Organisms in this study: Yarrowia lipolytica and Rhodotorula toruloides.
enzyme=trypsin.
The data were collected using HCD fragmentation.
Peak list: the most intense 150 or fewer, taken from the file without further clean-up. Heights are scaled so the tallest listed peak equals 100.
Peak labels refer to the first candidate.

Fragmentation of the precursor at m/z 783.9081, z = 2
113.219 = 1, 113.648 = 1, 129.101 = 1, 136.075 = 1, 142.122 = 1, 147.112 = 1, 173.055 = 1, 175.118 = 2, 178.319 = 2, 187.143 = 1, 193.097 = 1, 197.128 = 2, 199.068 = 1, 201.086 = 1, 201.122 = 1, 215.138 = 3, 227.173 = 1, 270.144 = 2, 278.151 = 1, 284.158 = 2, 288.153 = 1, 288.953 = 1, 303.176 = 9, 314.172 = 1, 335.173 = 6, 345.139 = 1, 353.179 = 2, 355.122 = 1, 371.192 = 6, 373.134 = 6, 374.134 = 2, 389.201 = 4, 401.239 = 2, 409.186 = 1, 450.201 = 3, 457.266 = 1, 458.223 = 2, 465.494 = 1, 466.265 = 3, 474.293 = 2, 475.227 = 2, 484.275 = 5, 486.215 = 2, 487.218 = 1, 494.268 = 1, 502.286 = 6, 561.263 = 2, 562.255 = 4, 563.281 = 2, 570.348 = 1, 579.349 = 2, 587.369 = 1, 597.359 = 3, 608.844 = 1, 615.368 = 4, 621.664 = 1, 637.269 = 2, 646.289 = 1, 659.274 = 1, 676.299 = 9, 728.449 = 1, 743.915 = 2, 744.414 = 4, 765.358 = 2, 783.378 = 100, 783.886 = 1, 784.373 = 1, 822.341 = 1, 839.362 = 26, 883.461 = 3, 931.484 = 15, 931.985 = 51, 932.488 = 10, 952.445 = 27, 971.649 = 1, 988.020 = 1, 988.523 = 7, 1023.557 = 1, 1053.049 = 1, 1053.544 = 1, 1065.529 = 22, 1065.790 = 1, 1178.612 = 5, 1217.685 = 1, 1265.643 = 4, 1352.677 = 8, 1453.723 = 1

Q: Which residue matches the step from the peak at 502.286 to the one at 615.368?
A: That is a gap of 113.082, so it matches leucine or isoleucine (L/I) (residue mass 113.084).

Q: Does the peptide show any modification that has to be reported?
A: No, there is none to report.

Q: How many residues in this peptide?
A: 14 residues long.

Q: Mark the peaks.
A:
- y1, 175.118
- y2, 303.176
- y4, 475.227
- y5, 562.255
- y6, 676.299
- y7, 839.362
- y8, 952.445
- y9, 1065.529
- y10, 1178.612
- y11, 1265.643
- y12, 1352.677
- y13, 1453.723
- b2, 215.138
- b4, 389.201
- b5, 502.286
- b6, 615.368
- b7, 728.449
- y6-NH3, 659.274
- y7-NH3, 822.341
- b2-H2O, 197.128
- b3-H2O, 284.158
- b4-H2O, 371.192
- b5-H2O, 484.275
- b6-H2O, 597.359
- b9-NH3, 988.523
- a2, 187.143
- a5, 474.293
- internal GD, 173.055
- internal SL, 201.122
- internal LL, 227.173
- internal SSL-H2O, 270.144
- internal SSL, 288.153
- internal SSLL, 401.239
- immonium Y, 136.075

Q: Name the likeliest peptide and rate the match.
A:
1. ITSSLLLYNSGDQR, firm